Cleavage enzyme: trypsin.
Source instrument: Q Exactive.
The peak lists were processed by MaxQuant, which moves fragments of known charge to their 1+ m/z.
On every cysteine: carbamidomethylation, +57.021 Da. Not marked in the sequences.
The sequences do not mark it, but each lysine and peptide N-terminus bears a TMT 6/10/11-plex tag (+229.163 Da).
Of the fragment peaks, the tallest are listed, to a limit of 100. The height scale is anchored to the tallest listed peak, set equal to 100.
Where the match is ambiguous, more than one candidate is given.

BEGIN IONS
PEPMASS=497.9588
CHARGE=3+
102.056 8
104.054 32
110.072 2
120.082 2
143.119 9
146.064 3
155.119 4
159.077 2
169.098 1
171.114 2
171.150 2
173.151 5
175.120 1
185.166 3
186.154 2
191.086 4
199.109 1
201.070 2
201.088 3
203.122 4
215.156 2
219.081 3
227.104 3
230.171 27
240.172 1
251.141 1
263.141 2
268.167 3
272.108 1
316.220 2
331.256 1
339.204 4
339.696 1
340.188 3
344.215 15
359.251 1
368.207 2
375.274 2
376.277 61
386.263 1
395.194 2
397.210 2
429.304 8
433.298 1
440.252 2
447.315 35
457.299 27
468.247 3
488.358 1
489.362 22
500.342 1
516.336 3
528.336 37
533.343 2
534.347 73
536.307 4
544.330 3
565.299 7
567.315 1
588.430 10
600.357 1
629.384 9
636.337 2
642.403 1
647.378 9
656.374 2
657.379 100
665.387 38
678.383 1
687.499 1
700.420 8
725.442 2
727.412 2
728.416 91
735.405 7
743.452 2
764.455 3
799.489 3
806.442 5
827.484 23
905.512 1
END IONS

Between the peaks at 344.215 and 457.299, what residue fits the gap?
Spacing 113.084 -> leucine or isoleucine (L/I), residue mass 113.084.

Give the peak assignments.
376.277 y1 +K; 447.315 y2 +A; 534.347 y3 +S; 665.387 y4 +M; 764.455 y5 +V; 344.215 b1 +N; 457.299 b2 +I; 528.336 b3 +A; 657.379 b4 +E; 728.416 b5 +A; 827.484 b6 +V; 359.251 y1-NH3; 516.336 y3-H2O; 647.378 y4-H2O; 316.220 a1; 429.304 a2; 500.342 a3; 629.384 a4; 700.420 a5; 799.489 a6; 143.119 internal AV-CO; 159.077 internal SA; 171.114 internal AV; 191.086 internal MS-CO; 201.070 internal MS-H2O; 201.088 internal AE; 219.081 internal MS; 102.056 imm E; 104.054 imm M; 230.171 tag ion

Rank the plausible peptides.
NIAEAVMSAK
Match confidence: very strong